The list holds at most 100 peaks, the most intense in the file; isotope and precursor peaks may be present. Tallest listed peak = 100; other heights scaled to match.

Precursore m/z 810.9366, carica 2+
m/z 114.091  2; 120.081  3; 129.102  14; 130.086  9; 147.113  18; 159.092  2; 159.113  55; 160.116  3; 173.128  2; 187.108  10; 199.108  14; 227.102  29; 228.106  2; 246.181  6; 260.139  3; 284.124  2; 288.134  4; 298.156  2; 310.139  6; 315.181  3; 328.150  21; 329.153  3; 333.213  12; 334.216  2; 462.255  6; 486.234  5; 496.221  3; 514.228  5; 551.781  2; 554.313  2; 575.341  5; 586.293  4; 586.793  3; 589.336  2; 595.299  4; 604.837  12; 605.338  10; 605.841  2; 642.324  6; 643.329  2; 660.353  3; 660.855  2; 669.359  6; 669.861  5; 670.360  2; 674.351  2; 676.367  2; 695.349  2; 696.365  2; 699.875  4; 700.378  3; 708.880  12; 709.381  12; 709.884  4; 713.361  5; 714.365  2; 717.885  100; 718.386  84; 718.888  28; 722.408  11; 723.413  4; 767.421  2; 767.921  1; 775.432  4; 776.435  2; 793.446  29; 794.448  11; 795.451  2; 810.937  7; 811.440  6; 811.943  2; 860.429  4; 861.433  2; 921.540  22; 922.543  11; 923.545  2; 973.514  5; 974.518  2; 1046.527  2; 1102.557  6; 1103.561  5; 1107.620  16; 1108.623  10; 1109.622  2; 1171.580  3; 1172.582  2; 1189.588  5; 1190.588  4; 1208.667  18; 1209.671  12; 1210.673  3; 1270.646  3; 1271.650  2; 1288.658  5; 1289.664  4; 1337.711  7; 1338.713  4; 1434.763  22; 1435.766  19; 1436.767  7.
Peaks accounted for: 147.11 is y1 +K, 246.18 is y2 +V, 333.21 is y3 +S, 462.26 is y4 +E, 575.34 is y5 +L, 722.41 is y6 +F, 793.45 is y7 +A, 921.54 is y8 +K, 1107.62 is y9 +W, 554.31 is y9(2+), 1208.67 is y10 +T, 604.84 is y10(2+), 1337.71 is y11 +E, 669.36 is y11(2+), 1434.76 is y12 +P, 717.89 is y12(2+), 767.42 is y13(2+) +V, 187.11 is b2 +SV, 1046.53 is b9, 1288.66 is b11 +LE, 129.10 is y1-18, 130.09 is y1-17, 775.43 is y7-18, 660.35 is y11-18(2+), 708.88 is y12-18(2+), 1270.65 is b11-18, 159.11 is a2, 810.94 is parent(2+), 199.11 is internal PE-28, 227.10 is internal PE, 260.14 is internal TW-28, 288.13 is internal TW, 310.14 is internal PET-18, 315.18 is internal WK, 328.15 is internal PET, 514.23 is internal PETW, 642.32 is internal PETWK, 713.36 is internal PETWKA, 120.08 is imm F, 159.09 is imm W, 160.12 is a2 isotope, 228.11 is internal PE isotope, 329.15 is internal PET isotope, 334.22 is y3 isotope, 605.34 is y10(2+) isotope, 605.84 is y10(2+) 2nd isotope, 643.33 is internal PETWK isotope, 660.86 is y11-18(2+) isotope, 669.86 is y11(2+) isotope, 670.36 is y11(2+) 2nd isotope, 709.38 is y12-18(2+) isotope, 709.88 is y12-18(2+) 2nd isotope, 714.37 is internal PETWKA isotope, 718.39 is y12(2+) isotope, 718.89 is y12(2+) 2nd isotope, 723.41 is y6 isotope, 767.92 is y13(2+) isotope, 776.44 is y7-18 isotope, 794.45 is y7 isotope, 795.45 is y7 2nd isotope, 811.44 is parent(2+) isotope, 811.94 is parent(2+) 2nd isotope, 922.54 is y8 isotope, 923.55 is y8 2nd isotope, 1108.62 is y9 isotope, 1109.62 is y9 2nd isotope, 1209.67 is y10 isotope, 1210.67 is y10 2nd isotope, 1271.65 is b11-18 isotope, 1289.66 is b11 isotope, 1338.71 is y11 isotope, 1435.77 is y12 isotope, 1436.77 is y12 2nd isotope
Suggested sequence: SVPETWKAFLESVK [0.99]
Mods: none | Calculated monoisotopic mass: 1619.8559 Da | Matched intensity: 91% | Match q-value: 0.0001 | Protein: Peripherin-2 (PRPH2, P17810) | Location: 311-324 | Protein's organism: Bos taurus | Precursor neutral mass: 1619.859 Da | Residues the ladder does not order: none

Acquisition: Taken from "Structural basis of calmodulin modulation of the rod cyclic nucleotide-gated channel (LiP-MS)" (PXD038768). The sample material stems from Bos taurus. Recorded for this sample: material: rod outer segment membranes. The enzyme used for digestion was trypsin. Setup: Orbitrap Exploris 480, HCD.